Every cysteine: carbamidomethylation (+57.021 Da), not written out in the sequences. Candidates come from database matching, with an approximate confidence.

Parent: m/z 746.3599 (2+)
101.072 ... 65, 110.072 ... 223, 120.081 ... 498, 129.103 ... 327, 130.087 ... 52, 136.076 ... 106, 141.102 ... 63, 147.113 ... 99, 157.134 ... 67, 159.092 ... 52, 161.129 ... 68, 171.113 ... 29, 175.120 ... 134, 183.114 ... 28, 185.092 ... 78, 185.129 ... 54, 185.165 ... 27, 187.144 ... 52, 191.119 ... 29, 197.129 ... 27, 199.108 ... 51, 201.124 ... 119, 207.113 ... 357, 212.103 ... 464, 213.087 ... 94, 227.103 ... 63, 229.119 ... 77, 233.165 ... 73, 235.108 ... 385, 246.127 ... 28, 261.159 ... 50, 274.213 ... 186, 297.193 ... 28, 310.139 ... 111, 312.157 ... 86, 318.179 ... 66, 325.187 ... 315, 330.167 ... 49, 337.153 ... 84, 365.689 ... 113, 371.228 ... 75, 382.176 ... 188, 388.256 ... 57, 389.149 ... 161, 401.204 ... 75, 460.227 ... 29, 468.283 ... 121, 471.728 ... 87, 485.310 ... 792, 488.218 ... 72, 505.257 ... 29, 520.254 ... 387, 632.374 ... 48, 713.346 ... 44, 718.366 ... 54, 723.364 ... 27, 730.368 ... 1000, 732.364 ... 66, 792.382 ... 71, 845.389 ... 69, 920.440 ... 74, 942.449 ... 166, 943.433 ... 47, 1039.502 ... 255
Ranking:
#1 SFFAPPDPQAQMR (prob. 0.99)
PTMs: none | Theoretical neutral mass: 1490.6976 Da | Precursor mass error: +5.1 ppm | Bonds covered: 8 of 12 | Protein match: SNF7 family protein (NCU01791, Q1K555) | Position in protein: 6-18 | Protein's organism: Neurospora crassa | Precursor neutral mass: 1490.705 Da
Peak labels: 175.120 -> y(1) +R, 505.257 -> y(4) +AQM, 730.368 -> y(6) +PQ, 365.689 -> y(6)^2, 845.389 -> y(7) +D, 942.449 -> y(8) +P, 471.728 -> y(8)^2, 1039.502 -> y(9) +P, 520.254 -> y(9)^2, 235.108 -> b(2) +SF, 382.176 -> b(3) +F, 713.346 -> y(6)-NH3, 207.113 -> a(2), 185.092 -> internal PD-CO, 213.087 -> internal PD, 310.139 -> internal PPD, 101.072 -> imm Q, 120.081 -> imm F

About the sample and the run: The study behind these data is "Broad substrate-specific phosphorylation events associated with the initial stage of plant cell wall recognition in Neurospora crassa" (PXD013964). Organism(s): Neurospora crassa. Sample conditions: strain: FGSC 2489; genotype: wild type; medium: Vogel's salts, pre-grown on 2% sucrose; treatment: cellobiose; dose: 0.5%; time: 2 minute. Protease used: trypsin. These spectra were measured on Q Exactive.